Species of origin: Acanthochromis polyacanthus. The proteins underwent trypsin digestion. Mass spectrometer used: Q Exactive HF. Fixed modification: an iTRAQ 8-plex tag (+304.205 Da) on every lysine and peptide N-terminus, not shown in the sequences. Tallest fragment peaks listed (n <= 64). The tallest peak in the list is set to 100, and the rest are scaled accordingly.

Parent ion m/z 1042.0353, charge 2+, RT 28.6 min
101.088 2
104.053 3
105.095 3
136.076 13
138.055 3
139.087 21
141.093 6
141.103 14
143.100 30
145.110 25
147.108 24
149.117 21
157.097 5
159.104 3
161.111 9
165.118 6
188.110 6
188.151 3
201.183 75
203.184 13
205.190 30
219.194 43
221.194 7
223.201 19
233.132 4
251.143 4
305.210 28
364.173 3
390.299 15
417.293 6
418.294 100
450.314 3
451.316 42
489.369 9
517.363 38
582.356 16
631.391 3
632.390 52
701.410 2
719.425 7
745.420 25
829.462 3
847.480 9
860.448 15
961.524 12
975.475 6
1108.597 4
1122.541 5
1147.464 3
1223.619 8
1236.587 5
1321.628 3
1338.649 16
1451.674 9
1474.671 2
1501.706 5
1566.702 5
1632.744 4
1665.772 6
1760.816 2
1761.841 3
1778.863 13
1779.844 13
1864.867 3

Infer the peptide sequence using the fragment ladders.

Since the precursor at m/z 1042.0353 has charge 2+, its neutral mass is 2082.056 Da.

We read the y series from the C-terminus, starting from water plus a proton (19.018):
y1 451.316: +432.298 = K(+304.21)
y2 582.356: +131.040 = M
y3 745.420: +163.064 = Y
y4 860.448: +115.028 = D
y5 975.475: +115.027 = D
y6 1122.541: +147.066 = F
y7 1236.587: +114.046 = N
y9 1451.674: +215.087 = maybe N + T, or Q + S; order not shown
y10 1566.702: +115.028 = D
y11 1665.772: +99.070 = V
Step from the final y ion to the whole peptide (MH+): 417.29 = L/I with the terminal +304.21

From the N-terminus, the b series, with one proton (1.007) as its origin:
b1 418.294: +417.287 = L/I with the terminal +304.21
b2 517.363: +99.069 = V
b3 632.390: +115.027 = D
b4 719.425: +87.035 = S
b5 847.480: +128.055 = Q
b6 961.524: +114.044 = N
b7 1108.597: +147.073 = F
b8 1223.619: +115.022 = D
b9 1338.649: +115.030 = D
b10 1501.706: +163.057 = Y
b11 1632.744: +131.038 = M
From the last b ion up to MH+ less water: 432.31 = K(+304.21)

Answer: the peptide is LVDSQNFDDYMK, with calculated mass 2082.055 Da. Note that the steps do not separate L from I.

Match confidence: 99%
Peak identities:
m/z 451.316: y1
m/z 582.356: y2
m/z 745.420: y3
m/z 860.448: y4
m/z 975.475: y5
m/z 1122.541: y6
m/z 1236.587: y7
m/z 1451.674: y9
m/z 1566.702: y10
m/z 1665.772: y11
m/z 418.294: b1
m/z 517.363: b2
m/z 632.390: b3
m/z 719.425: b4
m/z 847.480: b5
m/z 961.524: b6
m/z 1108.597: b7
m/z 1223.619: b8
m/z 1338.649: b9
m/z 1501.706: b10
m/z 1632.744: b11
m/z 701.410: b4-H2O
m/z 829.462: b5-H2O
m/z 1321.628: b9-NH3
m/z 390.299: a1
m/z 489.369: a2
m/z 104.053: Imm-M
m/z 136.076: Imm-Y
m/z 305.210: whole tag